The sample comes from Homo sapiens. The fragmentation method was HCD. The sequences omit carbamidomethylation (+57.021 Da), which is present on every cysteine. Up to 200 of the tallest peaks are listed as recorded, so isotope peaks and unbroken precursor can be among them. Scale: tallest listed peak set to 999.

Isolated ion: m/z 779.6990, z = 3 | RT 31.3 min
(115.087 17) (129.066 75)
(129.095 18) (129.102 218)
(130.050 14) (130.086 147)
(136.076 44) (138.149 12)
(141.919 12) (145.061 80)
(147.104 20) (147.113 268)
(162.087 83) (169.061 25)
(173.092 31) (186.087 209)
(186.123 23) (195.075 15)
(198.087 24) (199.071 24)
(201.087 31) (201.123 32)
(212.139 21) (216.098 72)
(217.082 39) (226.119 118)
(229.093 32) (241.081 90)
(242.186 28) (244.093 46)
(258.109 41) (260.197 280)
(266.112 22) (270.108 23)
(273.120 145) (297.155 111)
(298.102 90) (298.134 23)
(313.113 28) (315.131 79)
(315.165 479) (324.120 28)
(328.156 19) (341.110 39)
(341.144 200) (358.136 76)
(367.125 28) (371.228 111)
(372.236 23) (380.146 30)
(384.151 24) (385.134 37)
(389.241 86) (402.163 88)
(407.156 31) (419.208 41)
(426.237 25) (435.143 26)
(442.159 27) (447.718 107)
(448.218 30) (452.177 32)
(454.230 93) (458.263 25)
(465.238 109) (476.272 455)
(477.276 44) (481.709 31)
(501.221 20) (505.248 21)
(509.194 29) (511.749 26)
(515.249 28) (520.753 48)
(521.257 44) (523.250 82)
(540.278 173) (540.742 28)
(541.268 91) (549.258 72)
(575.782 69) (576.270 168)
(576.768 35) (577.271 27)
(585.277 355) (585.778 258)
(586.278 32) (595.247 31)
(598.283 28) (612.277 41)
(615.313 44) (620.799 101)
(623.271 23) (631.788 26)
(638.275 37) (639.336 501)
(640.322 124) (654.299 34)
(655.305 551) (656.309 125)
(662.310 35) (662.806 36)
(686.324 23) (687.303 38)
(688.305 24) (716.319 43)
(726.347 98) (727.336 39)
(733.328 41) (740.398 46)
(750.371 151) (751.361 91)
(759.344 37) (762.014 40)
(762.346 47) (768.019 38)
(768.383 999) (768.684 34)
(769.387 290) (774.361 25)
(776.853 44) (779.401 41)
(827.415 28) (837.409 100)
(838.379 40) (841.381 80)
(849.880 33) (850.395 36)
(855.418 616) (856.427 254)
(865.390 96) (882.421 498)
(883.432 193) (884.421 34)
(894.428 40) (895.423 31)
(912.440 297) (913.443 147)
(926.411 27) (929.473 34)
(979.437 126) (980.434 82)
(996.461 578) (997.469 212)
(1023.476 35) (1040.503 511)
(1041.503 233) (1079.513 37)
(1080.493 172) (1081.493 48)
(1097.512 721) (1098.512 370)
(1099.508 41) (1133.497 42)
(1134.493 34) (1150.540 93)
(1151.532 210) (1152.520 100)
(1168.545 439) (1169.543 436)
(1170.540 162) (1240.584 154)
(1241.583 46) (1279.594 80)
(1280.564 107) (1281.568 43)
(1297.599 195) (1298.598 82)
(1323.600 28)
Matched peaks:
147.113: y1+ +K
260.197: y2+ +I
389.241: y3+ +E
476.272: y4+ +S
639.336: y5+ +Y
882.421: y7+ +NE
996.461: y8+ +N
1097.512: y9+ +T
549.258: y9++
1168.545: y10+ +A
1297.599: y11+ +E
186.123: b2+ +KG
315.165: b3+ +E
540.278: b5+ +PQ
655.305: b6+ +D
328.156: b6++
768.383: b7+ +L
855.418: b8+ +S
912.440: b9+ +G
1040.503: b10+ +Q
520.753: b10++
585.277: b11++ +E
1240.584: b12+ +A
620.799: b12++
849.880: b16++
129.102: y1-H2O+
130.086: y1-NH3+
242.186: y2-H2O+
371.228: y3-H2O+
458.263: y4-H2O+
865.390: y7-NH3+
979.437: y8-NH3+
1079.513: y9-H2O+
1080.493: y9-NH3+
540.742: y9-NH3++
1150.540: y10-H2O+
1279.594: y11-H2O+
1280.564: y11-NH3+
733.328: y13-NH3++
297.155: b3-H2O+
523.250: b5-NH3+
638.275: b6-NH3+
750.371: b7-H2O+
751.361: b7-NH3+
837.409: b8-H2O+
419.208: b8-H2O++
894.428: b9-H2O+
447.718: b9-H2O++
1023.476: b10-NH3+
511.749: b10-H2O++
1151.532: b11-H2O+
1152.520: b11-NH3+
576.270: b11-H2O++
612.277: b12-NH3++
1323.600: b13-H2O+
662.310: b13-H2O++
662.806: b13-NH3++
776.853: b15-NH3++
841.381: b16-NH3++
740.398: a7+
145.061: int. SG
173.092: int. AT
186.087: int. GQ
198.087: int. TN-H2O
199.071: int. SE-H2O
201.087: int. EA
201.123: int. LS
216.098: int. TN
217.082: int. SE
226.119: int. PQ
229.093: int. NN
244.093: int. QD
258.109: int. QE
273.120: int. SGQ
315.131: int. GQE
341.144: int. PQD
358.136: int. NNE
380.146: int. EYS
402.163: int. SGQE
407.156: int. NEY
454.230: int. PQDL
598.283: int. PQDLSG
136.076: Imm-Y
448.218: b9-H2O++ isotope
477.276: y4+ isotope
521.257: b10++ isotope
576.768: b11-H2O++ isotope
577.271: b11-H2O++ 2nd isotope
585.778: b11++ isotope
586.278: b11++ 2nd isotope
656.309: b6+ isotope
769.387: b7+ isotope
856.427: b8+ isotope
913.443: b9+ isotope
980.434: y8-NH3+ isotope
997.469: y8+ isotope
1041.503: b10+ isotope
1081.493: y9-NH3+ isotope
1098.512: y9+ isotope
1099.508: y9+ 2nd isotope
1169.543: y10+ isotope
1170.540: y10+ 2nd isotope
1241.583: b12+ isotope
1281.568: y11-NH3+ isotope
1298.598: y11+ isotope
Call: KGEPQDLSGQEATNNEYSEIK [firm]
Protein: Sialic acid-binding Ig-like lectin 7 (SIGLEC7, Q9Y286)
Species: Homo sapiens
Order not fixed by the main ion series: K1-G2, P4-Q5, N15-E16